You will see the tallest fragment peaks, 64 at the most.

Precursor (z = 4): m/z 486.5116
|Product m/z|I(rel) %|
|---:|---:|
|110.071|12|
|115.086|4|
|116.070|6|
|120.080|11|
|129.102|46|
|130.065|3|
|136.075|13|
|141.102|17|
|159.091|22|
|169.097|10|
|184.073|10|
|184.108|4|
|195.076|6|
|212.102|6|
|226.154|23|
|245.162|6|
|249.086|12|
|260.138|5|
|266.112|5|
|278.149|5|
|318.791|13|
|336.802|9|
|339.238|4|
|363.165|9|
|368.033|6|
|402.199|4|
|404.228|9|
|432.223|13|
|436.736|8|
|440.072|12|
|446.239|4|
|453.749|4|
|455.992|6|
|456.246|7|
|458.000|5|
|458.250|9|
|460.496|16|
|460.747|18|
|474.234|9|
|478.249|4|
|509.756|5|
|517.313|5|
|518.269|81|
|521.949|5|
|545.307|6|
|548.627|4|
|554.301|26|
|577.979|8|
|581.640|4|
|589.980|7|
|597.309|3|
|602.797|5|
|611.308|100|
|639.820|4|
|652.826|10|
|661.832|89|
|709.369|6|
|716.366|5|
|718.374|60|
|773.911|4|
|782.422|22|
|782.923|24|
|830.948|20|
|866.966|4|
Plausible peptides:
1. NPAPKITWYRNGQRLE	99%
Precursor error: -0.0 ppm
Matched intensity: 69%
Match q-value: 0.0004
Protein match: Basal cell adhesion molecule (BCAM, P50895)
Position in protein: 178-193
Protein's organism: Homo sapiens
Precursor neutral mass: 1942.017 Da
Order not fixed by the main ion series: N11-G12, Q13-E16
Ions assigned: {"Imm-Y": 136.075, "int. PA-CO": 141.102, "Imm-W": 159.091, "int. PA": 169.097, "a2": 184.108, "b2-NH3": 195.076, "b2": 212.102, "int. PK": 226.154, "b3-NH3": 266.112, "int. PKI": 339.238, "b4-NH3": 363.165, "y7++": 436.736, "b8-NH3++": 446.239, "y15++++": 458.000, "y15++++ M+1": 458.250, "y8-NH3++": 509.756, "y8++": 518.269, "y12+++": 521.949, "y4": 545.307, "y13+++": 554.301, "y14+++": 577.979, "y9-NH3++": 602.797, "y9++": 611.308, "y10-H2O++": 652.826, "y10++": 661.832, "y11-H2O++": 709.369, "y6": 716.366, "y11++": 718.374, "y12-NH3++": 773.911, "y12++": 782.422, "y12++ M+1": 782.923, "y13++": 830.948}

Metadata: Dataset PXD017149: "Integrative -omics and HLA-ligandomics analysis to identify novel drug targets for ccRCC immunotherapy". Source species: Homo sapiens. HLA ligandomics of clear cell renal cell carcinoma tumors, paired non-tumor kidney tissue and benign tissues was used to find tumor-exclusive HLA-presented peptides. These were intersected with ccRCC-enriched pathway genes from transcriptomics to propose immunotherapy targets. The sample: material: tumor tissue; clinical group: clear cell renal cell carcinoma; extract: HLA class II peptides (Tü39 and L243 immunoprecipitation). Enzyme field: none; sample not digested. The peptide ions were fragmented by HCD; the mass spectrometer was LTQ Orbitrap.